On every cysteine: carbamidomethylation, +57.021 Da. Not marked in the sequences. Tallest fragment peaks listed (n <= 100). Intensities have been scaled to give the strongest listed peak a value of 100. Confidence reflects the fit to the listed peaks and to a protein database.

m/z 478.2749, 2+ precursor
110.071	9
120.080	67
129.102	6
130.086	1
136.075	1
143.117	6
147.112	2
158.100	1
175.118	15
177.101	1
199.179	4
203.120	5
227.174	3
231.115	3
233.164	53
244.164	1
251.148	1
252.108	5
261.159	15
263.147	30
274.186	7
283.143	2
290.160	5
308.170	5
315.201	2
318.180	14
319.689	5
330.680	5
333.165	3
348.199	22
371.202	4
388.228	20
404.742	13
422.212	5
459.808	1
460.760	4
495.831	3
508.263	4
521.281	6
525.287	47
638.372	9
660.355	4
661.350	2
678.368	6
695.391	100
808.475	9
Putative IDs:
1. FLGLHNVR (confident)
Modifications: none
Monoisotopic mass: 954.5399 Da
Mass error: -4.9 ppm
Share of listed intensity explained: 87%
Bonds covered: 7 of 7
Source protein: Aspartate--tRNA ligase, cytoplasmic (DARS1, P14868)
Measured neutral mass: 954.535 Da
Residues whose order the peaks leave open: none
Ions assigned: y6 695.39 | immonium F 120.08 | a2 233.16 | y4 525.29 | y4 2+ 263.15 | y6 2+ 348.20 | y3 388.23 | y1 175.12 | b2 261.16 | b3 318.18 | y7 2+ 404.74 | y5 638.37 | immonium H 110.07 | y7 808.48 | y2 274.19 | y6-NH3 678.37 | GLHN internal 422.21 | HN internal 252.11 | y5 2+ 319.69 | GLH internal 308.17 | y3-NH3 371.20 | y4-NH3 508.26 | LH internal 251.15

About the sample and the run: The sample was sourced from Homo sapiens. Precursor fragmentation: HCD.